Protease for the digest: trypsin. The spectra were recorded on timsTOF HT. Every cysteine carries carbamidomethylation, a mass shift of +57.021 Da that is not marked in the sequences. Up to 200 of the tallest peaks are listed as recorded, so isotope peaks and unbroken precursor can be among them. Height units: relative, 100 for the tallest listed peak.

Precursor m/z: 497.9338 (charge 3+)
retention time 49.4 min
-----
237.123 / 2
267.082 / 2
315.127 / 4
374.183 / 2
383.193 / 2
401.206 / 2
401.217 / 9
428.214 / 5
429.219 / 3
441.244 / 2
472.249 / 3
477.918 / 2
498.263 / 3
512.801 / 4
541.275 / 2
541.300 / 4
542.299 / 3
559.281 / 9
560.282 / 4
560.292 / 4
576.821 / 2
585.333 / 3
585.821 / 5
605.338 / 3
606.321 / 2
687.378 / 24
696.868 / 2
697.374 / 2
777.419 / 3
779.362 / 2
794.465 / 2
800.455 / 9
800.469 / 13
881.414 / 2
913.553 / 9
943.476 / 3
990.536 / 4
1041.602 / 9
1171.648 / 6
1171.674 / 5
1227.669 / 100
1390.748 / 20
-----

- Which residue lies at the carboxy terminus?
  The residue is arginine (R).

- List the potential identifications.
  TYGEQLLKSAPER [confident]

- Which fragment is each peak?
  237.123 a2
315.127 internal-GEQ
401.217 y3
428.214 internal-GEQL
472.249 y4
512.801 y9-NH3++
541.275 y5-H2O
559.281 y5
560.282 y5 isotope
576.821 y10-H2O++
585.821 y10++
605.338 y11-H2O++
687.378 y6
800.469 y7
913.553 y8
1041.602 y9
1227.669 y11
1390.748 y12

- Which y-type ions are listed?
  y3, y4, y5, y6, y7, y8, y9, y10, y11 and y12.